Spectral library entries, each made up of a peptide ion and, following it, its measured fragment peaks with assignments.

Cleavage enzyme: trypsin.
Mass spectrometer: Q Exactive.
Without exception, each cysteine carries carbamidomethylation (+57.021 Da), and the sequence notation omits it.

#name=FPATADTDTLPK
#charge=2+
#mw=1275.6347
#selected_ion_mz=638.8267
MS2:
101.072;71
101.108;66 immonium K
102.056;105
120.081;715 immonium F
129.103;999 y1-H2O+
130.087;209 y1-NH3+
136.076;279
141.103;279
143.082;33
147.113;350 y1+
155.082;45
157.098;72
157.134;123
169.097;246
169.134;47
171.076;38
173.092;81
175.120;151
185.129;79
201.124;322
207.113;116
209.093;83
215.140;51
216.099;39
217.082;67
217.135;248 a2+
226.119;176
226.155;169 y2-H2O+
229.118;125
234.145;60
243.135;36
244.166;919 y2+
252.135;76 internal-PAT-H2O
261.155;122
270.145;66 internal-PAT
288.120;33 internal-TAD
292.131;38
316.167;38 b3+
357.249;54 y3+
360.225;74
456.207;41 internal-PATAD
458.297;88 y4+
486.187;33
487.253;154
489.267;238
499.300;77
504.195;94
598.371;44
658.265;45
669.407;58
672.281;45
674.373;36 y6+
676.335;47
755.329;39
789.402;161 y7+
846.429;71
860.427;43 y8+
899.492;34
900.495;68
961.477;166 y9+
1032.527;154 y10+
1033.513;79
1034.553;38
1118.559;39
Reliability: high

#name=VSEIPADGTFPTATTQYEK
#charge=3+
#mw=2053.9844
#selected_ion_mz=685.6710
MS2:
101.071;47 immonium Q
102.056;158 immonium E
103.054;23
110.072;59
120.081;999 immonium F
129.103;262 y1-H2O+
130.087;87 y1-NH3+
136.076;305 immonium Y
141.103;105
147.113;108 y1+
159.113;59 a2+
169.097;268 b2-H2O+
171.114;79 internal-PT-CO
175.090;129
175.120;73
177.102;55
181.097;48 internal-PT-H2O
185.092;42
187.108;72 b2+
197.129;69
199.072;47 internal-SE-H2O
199.108;52 internal-PT
203.085;58
205.098;81
207.100;179
215.139;59
217.083;50 internal-SE
223.108;196
228.135;22
230.114;49 internal-TQ
251.103;36
252.134;46 internal-PTA-H2O
258.145;59 y2-H2O+
259.130;73 y2-NH3+
261.155;29
270.145;26 internal-PTA
284.125;157 internal-PAD
290.118;29
298.140;322 b3-H2O+
316.151;105 b3+
330.167;56 internal-SEI
341.145;58 internal-PADG
401.240;27
403.160;21
414.198;23
424.183;266
439.221;99 y3+
442.194;62 internal-PADGT
451.231;24
549.267;22 y4-H2O+
567.279;46 y4+
571.254;48
600.302;26 internal-PTATTQ
668.321;52 y5+
719.370;22
769.374;124 b8+
840.411;147 y7+
923.441;41 y8-H2O+
941.461;124 y8+
951.439;22
995.470;21
1020.473;63
1021.489;25 y9-NH3+
1038.506;273 y9+
Reliability: high

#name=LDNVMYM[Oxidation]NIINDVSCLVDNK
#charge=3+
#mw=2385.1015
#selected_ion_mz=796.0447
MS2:
105.066;72
114.092;61
120.082;218
129.103;596 y1-H2O+
130.087;88 y1-NH3+
133.043;88 immonium C(cam)
136.076;314 immonium Y
136.690;62
147.113;247 y1+
157.134;61
163.486;61
183.113;109
186.124;306 internal-NV-CO
199.181;64
200.140;225 internal-NI-CO
201.124;255 a2+
202.083;101 internal-DN-CO
209.093;90
214.118;136 internal-NV
226.119;79
228.135;167 internal-NI
229.119;425 b2+
230.079;530 internal-DN
246.127;85 internal-CL-CO
248.070;354 internal-SC
261.157;680 y2+
262.086;304 internal-M[Oxidation]N
270.145;196
274.123;120 internal-CL
311.106;197 internal-YM[Oxidation]
329.145;464 internal-DNV
343.162;750 b3+
359.155;62 y3-NH3+
361.153;335 internal-SCL
375.169;183 internal-M[Oxidation]NI
376.183;784 y3+
397.207;71
414.236;466 a4+
425.149;397 internal-YM[Oxidation]N
442.227;309 b4+
442.674;188
460.225;114 internal-VSCL
475.253;397 y4+
493.215;84
508.766;79
538.234;112 internal-YM[Oxidation]NI
549.223;94
556.182;81
573.266;102 b5+
588.335;98 y5+
652.256;113
674.309;95
689.290;112
719.306;85 b6-NH3+
736.331;109 b6+
835.399;999 y7+
883.376;99 b7+
934.457;130 y8+
997.410;158 b8+
1049.493;150 y9+
1110.499;114 b9+
1146.510;146 y10-NH3+
1163.532;232 y10+
1164.550;177
Reliability: high